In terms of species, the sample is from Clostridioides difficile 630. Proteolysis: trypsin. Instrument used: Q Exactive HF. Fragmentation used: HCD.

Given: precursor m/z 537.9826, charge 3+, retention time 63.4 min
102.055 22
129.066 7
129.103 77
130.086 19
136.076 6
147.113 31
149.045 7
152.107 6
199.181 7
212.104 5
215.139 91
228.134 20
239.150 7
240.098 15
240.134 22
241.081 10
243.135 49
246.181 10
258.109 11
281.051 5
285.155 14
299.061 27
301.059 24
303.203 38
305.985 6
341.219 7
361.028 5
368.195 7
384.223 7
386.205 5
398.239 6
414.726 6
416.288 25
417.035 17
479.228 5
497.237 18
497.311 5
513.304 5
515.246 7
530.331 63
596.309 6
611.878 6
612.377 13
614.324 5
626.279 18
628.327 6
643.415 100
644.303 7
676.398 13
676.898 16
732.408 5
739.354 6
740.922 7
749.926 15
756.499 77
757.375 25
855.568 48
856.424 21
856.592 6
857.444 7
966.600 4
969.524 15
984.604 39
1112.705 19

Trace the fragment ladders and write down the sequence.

The neutral mass is 1610.926 Da for the 3+ precursor at m/z 537.9826.

y ladder, starting at 19.018 for water plus a proton, read from the C-terminus:
y1 147.113: +128.095 = K
y2 246.181: +99.068 = V
y3 303.203: +57.022 = G
y4 416.288: +113.085 = L/I
y5 530.331: +114.043 = N
y6 643.415: +113.084 = L/I
y7 756.499: +113.084 = L/I
y8 855.568: +99.069 = V
y9 984.604: +129.036 = E
y10 1112.705: +128.101 = K
Mass difference, last y ion to MH+: 499.23 = an unread stretch

Start at 1.007 (a proton) and follow the b series from the N-terminus:
b2 243.135: +242.128 = a gap, perhaps E + L/I, or K + N
b? 628.327: +385.192 = an unread stretch
b? 757.375: +129.048 = E
b? 969.524: +212.149 = a gap, perhaps L/I + V

Joining the ladders at b 243.135 and y 1112.705: 257.10 = a gap, perhaps A + W, or C(+57.02) + P, or E + Q

Combined: [242.128 Da][257.10 Da]KEVLLNLGVK. These steps give only the mass of each gap. Leu and Ile weigh the same, so both are written L.

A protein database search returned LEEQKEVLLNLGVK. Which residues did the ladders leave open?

242.128 Da is LE, whose residues add up to 242.127.
257.10 Da is EQ, whose residues add up to 257.101.
Its calculated mass is 1610.924 Da, and the precursor gives 1610.926.

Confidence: very strong, 99%
Peaks accounted for: y1 147.113; y2 246.181; y3 303.203; y3++ 152.107; y4 416.288; y5 530.331; y6 643.415; y7 756.499; y8 855.568; y9 984.604; y10 1112.705; y13++ 749.926; b2 243.135; b5 628.327; b6 757.375; b8 969.524; y1-H2O 129.103; y1-NH3 130.086; y5-NH3 513.304; y9-H2O 966.600; y11-H2O++ 611.878; y11-NH3++ 612.377; y12-H2O++ 676.398; y12-NH3++ 676.898; y13-H2O++ 740.922; a2 215.139; internal LN 228.134; internal EQ-H2O 240.098; internal EQ 258.109; internal NLG 285.155; internal LLN 341.219; internal EQK-H2O 368.195; internal NLGV 384.223; internal EQK 386.205; internal LNLG 398.239; internal EEQK 515.246; Imm-E 102.055